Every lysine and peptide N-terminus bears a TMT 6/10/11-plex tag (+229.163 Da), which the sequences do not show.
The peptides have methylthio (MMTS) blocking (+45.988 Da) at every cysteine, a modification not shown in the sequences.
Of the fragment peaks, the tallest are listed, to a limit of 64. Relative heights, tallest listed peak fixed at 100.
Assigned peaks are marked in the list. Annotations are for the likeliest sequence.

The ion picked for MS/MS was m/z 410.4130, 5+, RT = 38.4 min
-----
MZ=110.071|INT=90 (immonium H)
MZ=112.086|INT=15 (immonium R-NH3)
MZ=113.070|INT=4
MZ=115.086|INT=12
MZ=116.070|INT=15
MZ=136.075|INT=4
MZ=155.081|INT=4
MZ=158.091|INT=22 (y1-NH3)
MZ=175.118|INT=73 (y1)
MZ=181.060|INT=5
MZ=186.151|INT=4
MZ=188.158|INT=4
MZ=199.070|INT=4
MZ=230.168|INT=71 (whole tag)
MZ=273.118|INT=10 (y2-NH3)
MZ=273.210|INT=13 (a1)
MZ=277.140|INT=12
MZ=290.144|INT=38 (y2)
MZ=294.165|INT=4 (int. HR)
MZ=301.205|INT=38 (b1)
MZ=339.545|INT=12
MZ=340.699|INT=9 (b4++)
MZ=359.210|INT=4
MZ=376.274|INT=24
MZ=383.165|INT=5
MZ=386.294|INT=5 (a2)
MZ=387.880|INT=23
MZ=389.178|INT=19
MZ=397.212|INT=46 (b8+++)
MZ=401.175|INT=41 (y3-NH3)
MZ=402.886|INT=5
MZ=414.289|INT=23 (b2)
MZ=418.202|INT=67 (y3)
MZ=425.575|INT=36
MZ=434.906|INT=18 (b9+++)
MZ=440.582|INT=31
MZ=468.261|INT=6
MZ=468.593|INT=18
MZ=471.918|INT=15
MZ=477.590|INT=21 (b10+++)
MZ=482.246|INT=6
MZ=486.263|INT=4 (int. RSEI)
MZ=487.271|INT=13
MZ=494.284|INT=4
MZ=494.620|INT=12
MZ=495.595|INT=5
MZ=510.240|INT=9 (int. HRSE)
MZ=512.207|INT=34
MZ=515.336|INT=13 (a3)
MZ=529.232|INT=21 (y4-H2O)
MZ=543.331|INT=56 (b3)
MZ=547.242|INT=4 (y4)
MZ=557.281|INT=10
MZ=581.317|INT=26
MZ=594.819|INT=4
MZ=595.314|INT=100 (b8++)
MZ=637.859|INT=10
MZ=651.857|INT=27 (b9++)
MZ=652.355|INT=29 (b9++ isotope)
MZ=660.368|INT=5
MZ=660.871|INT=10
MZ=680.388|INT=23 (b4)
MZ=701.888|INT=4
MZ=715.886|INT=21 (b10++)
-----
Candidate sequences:
1) ALEHHRSEIQAEQDR (near certain)
Theoretical neutral mass: 2047.0398 Da
Matched intensity: 69%
Backbone bonds with an ion: 11 of 14
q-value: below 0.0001
Order taken from the database: H5-E8

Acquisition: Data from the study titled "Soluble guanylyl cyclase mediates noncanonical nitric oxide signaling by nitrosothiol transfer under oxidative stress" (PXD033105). The study covers Mus musculus and Rattus norvegicus. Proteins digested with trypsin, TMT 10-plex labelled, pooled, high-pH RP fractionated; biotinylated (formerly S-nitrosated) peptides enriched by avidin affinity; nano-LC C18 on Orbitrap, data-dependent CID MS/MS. Peptides were produced with trypsin as the protease. Instrument of acquisition: Q Exactive HF.